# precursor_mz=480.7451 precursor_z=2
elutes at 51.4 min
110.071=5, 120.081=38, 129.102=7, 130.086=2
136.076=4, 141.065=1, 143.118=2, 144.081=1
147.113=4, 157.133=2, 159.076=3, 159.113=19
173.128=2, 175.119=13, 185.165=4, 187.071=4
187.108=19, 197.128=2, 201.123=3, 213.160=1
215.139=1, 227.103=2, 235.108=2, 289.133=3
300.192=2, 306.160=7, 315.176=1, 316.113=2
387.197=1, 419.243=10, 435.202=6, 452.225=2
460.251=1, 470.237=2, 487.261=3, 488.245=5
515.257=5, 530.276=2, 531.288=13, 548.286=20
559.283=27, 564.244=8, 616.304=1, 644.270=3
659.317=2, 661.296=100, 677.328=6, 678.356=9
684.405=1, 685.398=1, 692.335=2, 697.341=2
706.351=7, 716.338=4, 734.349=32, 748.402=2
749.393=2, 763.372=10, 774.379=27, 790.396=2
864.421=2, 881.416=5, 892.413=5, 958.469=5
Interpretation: SVLPEMER
Probability correct: 95%
Could also be: none close
Molecular formula: C40H69N11O14S
Theoretical neutral mass: 959.4746 Da
Backbone bonds with an ion: 5 of 7
Observed mass: 959.476 Da
Peaks accounted for: a2 (159.113); y1 (175.119); b2 (187.108); b3 (300.192); y3 (435.202); y4 (564.244); y5-NH3 (644.270); y5 (661.296); y6 (774.379)
Apparently also in the isolation window: TRETAFGEEIMR, 3+, precursor 480.57. Ions: y2 (306.160); b3 (387.197); y3 (419.243); b4 (488.245); y4 (548.286); b5 (559.283); y5 (677.328); b6 (706.351); y6 (734.349); b7 (763.372); y7 (881.416); b8 (892.413)

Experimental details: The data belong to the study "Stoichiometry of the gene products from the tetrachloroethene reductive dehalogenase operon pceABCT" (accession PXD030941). Protein cleavage by trypsin. Measurements were performed with Orbitrap Exploris 480 as the instrument.